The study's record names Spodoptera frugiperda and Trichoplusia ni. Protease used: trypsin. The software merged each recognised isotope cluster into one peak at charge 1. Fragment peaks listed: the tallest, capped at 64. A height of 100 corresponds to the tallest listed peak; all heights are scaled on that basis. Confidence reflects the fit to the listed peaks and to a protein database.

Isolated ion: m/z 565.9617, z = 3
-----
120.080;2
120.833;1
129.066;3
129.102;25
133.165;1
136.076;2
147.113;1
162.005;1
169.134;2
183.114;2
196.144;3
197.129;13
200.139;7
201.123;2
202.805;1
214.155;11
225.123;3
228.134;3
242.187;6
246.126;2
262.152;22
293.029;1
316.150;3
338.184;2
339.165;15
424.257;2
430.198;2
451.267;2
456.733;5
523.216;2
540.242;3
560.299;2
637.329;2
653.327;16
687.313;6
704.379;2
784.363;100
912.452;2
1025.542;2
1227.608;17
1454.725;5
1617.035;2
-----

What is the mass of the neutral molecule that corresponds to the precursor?
The m/z less the proton mass (1.00728), all multiplied by 3, is 1694.863 Da.

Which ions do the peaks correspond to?
262.15 (y2), 540.24 (y4), 687.31 (y5), 784.36 (y6), 912.45 (y7), 456.73 (y7++), 1025.54 (y8), 1227.61 (y10), 1454.73 (y12), 523.22 (y4-NH3), 225.12 (b2-NH3), 338.18 (b3-H2O), 339.17 (b3-NH3), 451.27 (b4-H2O), 653.33 (b6-H2O), 214.16 (a2), 183.11 (internal-IS-H2O), 200.14 (internal-IN-CO), 201.12 (internal-IS), 228.13 (internal-IN), 242.19 (internal-LK), 316.15 (internal-ISD), 120.08 (F immonium), 136.08 (Y immonium)

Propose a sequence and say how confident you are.
1. QINISDLKPFYDSR, confident

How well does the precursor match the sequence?
Error +0.3 ppm vs. calculated m/z 565.9615.

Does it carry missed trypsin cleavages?
No missed cleavages.